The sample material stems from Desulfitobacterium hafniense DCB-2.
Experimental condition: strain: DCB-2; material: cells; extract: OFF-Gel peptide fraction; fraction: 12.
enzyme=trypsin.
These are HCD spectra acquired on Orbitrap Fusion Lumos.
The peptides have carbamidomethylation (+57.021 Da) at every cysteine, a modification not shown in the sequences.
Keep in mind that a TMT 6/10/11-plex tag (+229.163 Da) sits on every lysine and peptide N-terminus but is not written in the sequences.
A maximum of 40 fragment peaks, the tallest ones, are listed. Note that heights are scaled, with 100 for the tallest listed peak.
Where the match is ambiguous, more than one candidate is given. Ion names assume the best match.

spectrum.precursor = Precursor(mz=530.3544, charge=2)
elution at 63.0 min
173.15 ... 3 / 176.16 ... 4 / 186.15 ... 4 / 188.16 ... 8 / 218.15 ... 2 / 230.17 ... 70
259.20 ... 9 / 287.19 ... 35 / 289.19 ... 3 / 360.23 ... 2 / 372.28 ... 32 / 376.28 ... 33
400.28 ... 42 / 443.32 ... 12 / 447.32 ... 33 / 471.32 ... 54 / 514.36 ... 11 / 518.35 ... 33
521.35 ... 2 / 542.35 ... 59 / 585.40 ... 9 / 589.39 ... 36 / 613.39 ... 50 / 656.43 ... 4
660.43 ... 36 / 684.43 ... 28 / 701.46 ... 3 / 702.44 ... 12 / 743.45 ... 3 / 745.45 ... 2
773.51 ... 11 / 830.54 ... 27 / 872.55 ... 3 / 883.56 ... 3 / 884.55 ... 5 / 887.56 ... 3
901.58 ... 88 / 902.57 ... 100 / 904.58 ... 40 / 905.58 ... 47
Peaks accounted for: 376.28: y1 +K, 447.32: y2 +A, 518.35: y3 +A, 589.39: y4 +A, 660.43: y5 +A, 773.51: y6 +L, 287.19: b1 +G, 400.28: b2 +L, 471.32: b3 +A, 542.35: b4 +A, 613.39: b5 +A, 684.43: b6 +A, 259.20: a1, 372.28: a2, 443.32: a3, 514.36: a4, 585.40: a5, 656.43: a6, 521.35: prec-H2O++, 230.17: whole tag
Top candidate: GLAAAAK
Assignment confidence: confident
Elemental formula: C42[13C]8H88N10[15N]2O12
Precursor error: +8.4 ppm
Explained intensity: 62%
Cleavages seen: 6 of 6
Organism: Desulfitobacterium hafniense
Precursor neutral mass: 1058.694 Da